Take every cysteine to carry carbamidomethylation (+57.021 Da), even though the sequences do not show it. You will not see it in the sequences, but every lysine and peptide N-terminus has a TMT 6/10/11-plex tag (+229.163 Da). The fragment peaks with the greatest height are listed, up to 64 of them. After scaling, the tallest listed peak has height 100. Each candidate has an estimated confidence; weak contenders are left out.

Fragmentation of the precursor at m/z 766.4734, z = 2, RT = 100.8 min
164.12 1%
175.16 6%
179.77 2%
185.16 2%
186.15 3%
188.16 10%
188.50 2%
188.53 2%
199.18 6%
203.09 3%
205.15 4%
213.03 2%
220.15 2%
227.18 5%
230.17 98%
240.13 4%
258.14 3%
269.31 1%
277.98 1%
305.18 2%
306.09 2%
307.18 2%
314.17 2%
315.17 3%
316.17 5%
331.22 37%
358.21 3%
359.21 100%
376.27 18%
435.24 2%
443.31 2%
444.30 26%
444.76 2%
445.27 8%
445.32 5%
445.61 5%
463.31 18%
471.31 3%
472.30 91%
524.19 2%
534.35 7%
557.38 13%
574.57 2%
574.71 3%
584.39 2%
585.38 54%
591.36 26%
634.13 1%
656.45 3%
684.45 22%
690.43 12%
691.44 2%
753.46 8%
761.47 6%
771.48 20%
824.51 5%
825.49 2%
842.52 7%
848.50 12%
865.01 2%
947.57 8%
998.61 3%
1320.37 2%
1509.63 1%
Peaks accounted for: y(1) +K = 376.27, y(2) +S = 463.31, y(3) +A = 534.35, y(4) +G = 591.36, y(5) +V = 690.43, y(6) +A = 761.47, y(7) +S = 848.50, y(8) +V = 947.57, b(1) +E = 359.21, b(2) +L = 472.30, b(3) +I = 585.38, b(4) +V = 684.45, b(5) +S = 771.48, b(6) +A = 842.52, b(8) +VG = 998.61, b(5)-18 = 753.46, a(1) = 331.22, a(2) = 444.30, a(3) = 557.38, a(4) = 656.45, internal-LI-28 = 199.18, internal-LI = 227.18, internal-VSA-18 = 240.13, internal-VSA = 258.14, internal-SAVG = 315.17, tag ion = 230.17, y(5) isotope = 691.44
Rank 1: ELIVSAVGASK, 99%
Mods: only the fixed ones
Molecular formula: C63[13C]8H124N14[15N]2O20
Calculated monoisotopic mass: 1530.9387 Da
Mass error: -4.2 ppm
Intensity explained: 85%
Cleavages seen: 10 of 10
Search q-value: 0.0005
Protein match: H15 domain-containing protein (LOC115593594, A0A671TSE9)
Taxon: Sparus aurata
Residues whose order the peaks leave open: none

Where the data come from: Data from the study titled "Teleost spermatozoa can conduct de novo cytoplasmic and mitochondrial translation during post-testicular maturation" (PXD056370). Species: Sparus aurata. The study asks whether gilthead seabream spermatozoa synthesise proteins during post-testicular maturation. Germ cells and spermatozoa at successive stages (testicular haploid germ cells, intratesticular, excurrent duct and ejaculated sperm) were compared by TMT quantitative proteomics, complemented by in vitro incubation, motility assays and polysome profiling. The proteins were cleaved with trypsin. Fragmented by HCD.